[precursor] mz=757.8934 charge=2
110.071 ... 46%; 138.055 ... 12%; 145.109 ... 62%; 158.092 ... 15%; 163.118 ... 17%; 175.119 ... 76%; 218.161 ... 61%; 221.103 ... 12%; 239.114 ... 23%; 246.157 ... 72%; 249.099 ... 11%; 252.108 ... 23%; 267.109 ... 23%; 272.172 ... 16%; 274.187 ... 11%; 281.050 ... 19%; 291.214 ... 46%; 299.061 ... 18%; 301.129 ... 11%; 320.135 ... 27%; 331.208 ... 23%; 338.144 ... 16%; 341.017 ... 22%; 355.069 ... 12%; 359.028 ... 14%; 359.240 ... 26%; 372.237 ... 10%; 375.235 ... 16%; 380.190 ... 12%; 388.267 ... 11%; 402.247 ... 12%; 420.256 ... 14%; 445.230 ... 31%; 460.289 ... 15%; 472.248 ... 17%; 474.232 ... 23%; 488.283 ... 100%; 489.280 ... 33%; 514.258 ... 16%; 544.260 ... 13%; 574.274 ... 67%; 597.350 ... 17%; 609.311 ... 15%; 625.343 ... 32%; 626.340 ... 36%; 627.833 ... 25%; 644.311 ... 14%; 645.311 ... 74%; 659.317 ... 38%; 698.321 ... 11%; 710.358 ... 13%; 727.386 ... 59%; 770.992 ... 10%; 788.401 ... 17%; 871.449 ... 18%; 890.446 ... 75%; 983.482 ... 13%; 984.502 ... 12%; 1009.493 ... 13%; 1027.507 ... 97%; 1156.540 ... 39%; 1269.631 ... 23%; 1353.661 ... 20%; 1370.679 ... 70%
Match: [iTRAQ4plex]-TLEHYTHNTVR
Certainty: very high, 99%
Mods: an iTRAQ 4-plex tag on the N-terminus
Molecular formula: C63[13C]3H103N20[15N]O20
Calculated monoisotopic mass: 1513.7759 Da
Mass error: -2.4 ppm
Bond coverage: 10 of 10
Species: Mus musculus
Precursor neutral mass: 1513.772 Da
What each peak is:
- immonium H, 110.071
- intact tag, 145.109
- y1-17, 158.092
- y1, 175.119
- a1, 218.161
- internal TH-18, 221.103
- internal TH, 239.114
- b1, 246.157
- internal EH-18, 249.099
- internal HN, 252.108
- internal EH, 267.109
- y2, 274.187
- internal HY, 301.129
- b2, 359.240
- y3, 375.235
- internal LEH, 380.190
- b6^2, 445.230
- a3, 460.289
- y4-17, 472.248
- b3, 488.283
- y4, 489.280
- y8^2, 514.258
- a4, 597.350
- y5-17, 609.311
- b4, 625.343
- y5, 626.340
- y6-17, 710.358
- y6, 727.386
- b5, 788.401
- b6-18, 871.449
- y7, 890.446
- y8-18, 1009.493
- y8, 1027.507
- y9, 1156.540
- y10, 1269.631

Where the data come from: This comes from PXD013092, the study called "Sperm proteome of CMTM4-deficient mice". Sample origin: Mus musculus. Experimental condition: material: sperm; itraq mix: Cmtm4 knockout and wild type. The proteins were cleaved with trypsin. The mass spectrometer was Q Exactive.